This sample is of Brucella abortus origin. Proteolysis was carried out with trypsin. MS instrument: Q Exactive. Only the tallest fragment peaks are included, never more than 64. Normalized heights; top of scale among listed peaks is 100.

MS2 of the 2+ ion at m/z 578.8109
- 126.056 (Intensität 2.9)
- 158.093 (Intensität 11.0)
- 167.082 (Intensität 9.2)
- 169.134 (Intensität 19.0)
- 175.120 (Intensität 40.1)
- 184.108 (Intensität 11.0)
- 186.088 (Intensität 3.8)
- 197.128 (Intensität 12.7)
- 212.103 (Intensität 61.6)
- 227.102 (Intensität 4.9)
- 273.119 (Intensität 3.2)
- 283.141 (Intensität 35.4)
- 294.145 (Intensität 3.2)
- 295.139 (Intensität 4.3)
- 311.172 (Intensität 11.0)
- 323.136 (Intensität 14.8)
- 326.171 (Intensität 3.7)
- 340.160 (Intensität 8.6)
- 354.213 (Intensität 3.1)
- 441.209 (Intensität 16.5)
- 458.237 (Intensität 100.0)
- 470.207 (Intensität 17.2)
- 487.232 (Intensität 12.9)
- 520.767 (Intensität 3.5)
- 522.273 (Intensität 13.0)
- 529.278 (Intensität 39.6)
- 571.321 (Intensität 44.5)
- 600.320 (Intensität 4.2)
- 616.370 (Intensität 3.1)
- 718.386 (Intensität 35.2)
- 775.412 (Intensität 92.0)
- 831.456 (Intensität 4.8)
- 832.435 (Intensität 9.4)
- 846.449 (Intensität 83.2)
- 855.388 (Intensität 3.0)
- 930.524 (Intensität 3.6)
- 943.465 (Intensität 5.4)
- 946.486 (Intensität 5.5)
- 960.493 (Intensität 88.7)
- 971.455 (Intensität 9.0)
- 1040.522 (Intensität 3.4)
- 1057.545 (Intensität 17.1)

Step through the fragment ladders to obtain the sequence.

The precursor at m/z 578.8109, charge 2+, has a neutral mass of 1155.607 Da.

Beginning at water plus a proton (19.018), read the y ions from the C-terminus:
y1 175.120: +156.102 = R
y 458.237: +283.117 = a gap that could be P + W
y 571.321: +113.084 = L/I
y 718.386: +147.065 = F
y 775.412: +57.026 = G
y 846.449: +71.037 = A
y 960.493: +114.044 = N
y 1057.545: +97.052 = P
What is left from the last y ion to MH+: 99.07 = V

The b-ion series, read from the N-terminus, with a start of 1.007 (one proton):
b2 197.128: +196.121 = a gap that could be P + V
b3 311.172: +114.044 = N

These steps get as far as VPNAGFL{283.117}R, leaving the gaps open. Mass does not tell L from I, so L stands for either.

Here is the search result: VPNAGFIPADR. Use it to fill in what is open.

- PAD: calculated 283.117, observed 283.117
Calculated mass 1155.604 Da; observed 1155.607 Da.

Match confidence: very high
Peak assignments:
158.09  y1-NH3
169.13  a2
175.12  y1
184.11  int(PN-CO)
186.09  int(NA)
197.13  b2
212.10  int(PN)
273.12  y2-NH3
283.14  int(PNA)
294.15  b3-NH3
311.17  b3
340.16  int(PNAG)
441.21  y4-NH3
458.24  y4
487.23  int(PNAGF)
520.77  y10-NH3(2+)
529.28  y10(2+)
571.32  y5
600.32  int(PNAGFI)
718.39  y6
775.41  y7
846.45  y8
943.47  y9-NH3
960.49  y9
1040.52  y10-NH3
1057.55  y10